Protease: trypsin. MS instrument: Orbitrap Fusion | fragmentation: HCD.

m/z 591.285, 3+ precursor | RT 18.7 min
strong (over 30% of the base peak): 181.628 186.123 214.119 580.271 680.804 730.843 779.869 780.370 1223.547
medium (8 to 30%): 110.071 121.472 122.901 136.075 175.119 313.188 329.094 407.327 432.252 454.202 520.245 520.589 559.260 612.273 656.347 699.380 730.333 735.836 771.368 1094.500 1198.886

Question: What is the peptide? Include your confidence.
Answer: NVVVHEGEHDSHGSIR
P(correct): 0.99

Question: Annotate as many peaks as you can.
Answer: H immonium = 110.071 | y1 = 175.119 | a2 = 186.123 | b2 = 214.119 | b3 = 313.188 | y4 = 432.252 | y11²⁺ = 612.273 | y6 = 656.347 | y12²⁺ = 680.804 | y13²⁺ = 730.333 | y7 = 771.368 | y14²⁺ = 779.869 | y14²⁺ 13C = 780.370 | y10 = 1094.500 | y11 = 1223.547

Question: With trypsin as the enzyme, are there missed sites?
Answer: The peptide contains none.

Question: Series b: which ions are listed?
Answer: b2 and b3.

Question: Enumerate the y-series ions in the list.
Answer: y1, y4, y6, y7, y10, y11, y12, y13 and y14.

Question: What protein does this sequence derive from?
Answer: AT4G23670 protein (At4g23670, Q9SUR0), residues 41 to 56.